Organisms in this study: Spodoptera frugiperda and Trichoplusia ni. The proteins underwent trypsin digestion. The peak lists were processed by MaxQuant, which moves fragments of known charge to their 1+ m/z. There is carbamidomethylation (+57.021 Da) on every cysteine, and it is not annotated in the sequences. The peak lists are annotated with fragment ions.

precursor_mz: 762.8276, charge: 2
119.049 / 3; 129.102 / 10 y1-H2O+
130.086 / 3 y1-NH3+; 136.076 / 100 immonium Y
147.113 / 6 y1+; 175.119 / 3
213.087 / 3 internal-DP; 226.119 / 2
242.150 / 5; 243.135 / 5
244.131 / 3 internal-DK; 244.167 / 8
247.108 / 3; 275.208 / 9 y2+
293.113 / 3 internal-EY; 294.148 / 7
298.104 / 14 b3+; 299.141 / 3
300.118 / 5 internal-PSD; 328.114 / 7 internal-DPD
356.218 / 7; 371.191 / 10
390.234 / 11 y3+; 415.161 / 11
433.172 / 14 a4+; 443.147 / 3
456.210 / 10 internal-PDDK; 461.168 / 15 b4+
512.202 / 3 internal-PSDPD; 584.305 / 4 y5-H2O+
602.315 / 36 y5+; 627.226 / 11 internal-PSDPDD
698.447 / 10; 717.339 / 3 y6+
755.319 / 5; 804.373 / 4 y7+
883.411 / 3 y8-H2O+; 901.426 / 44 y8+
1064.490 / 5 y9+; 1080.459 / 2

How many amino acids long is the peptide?
A total of 13 residues.

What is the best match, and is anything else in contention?
- (pyro)-QGEYYPSDPDDKK (almost certain, 99%)

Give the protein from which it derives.
U2 snRNP-associated SURP motif-containing protein isoform X1 (LOC118276064, A0A9R0EQ37, Spodoptera frugiperda), residues 291 to 303; the same sequence is also encoded elsewhere (other genes: 1).

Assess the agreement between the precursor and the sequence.
Calculated m/z: 762.8281; error: -0.6 ppm.

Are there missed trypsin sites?
1 in total, after K12.

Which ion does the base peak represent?
m/z 136.076, ion immonium Y, the immonium ion of tyrosine.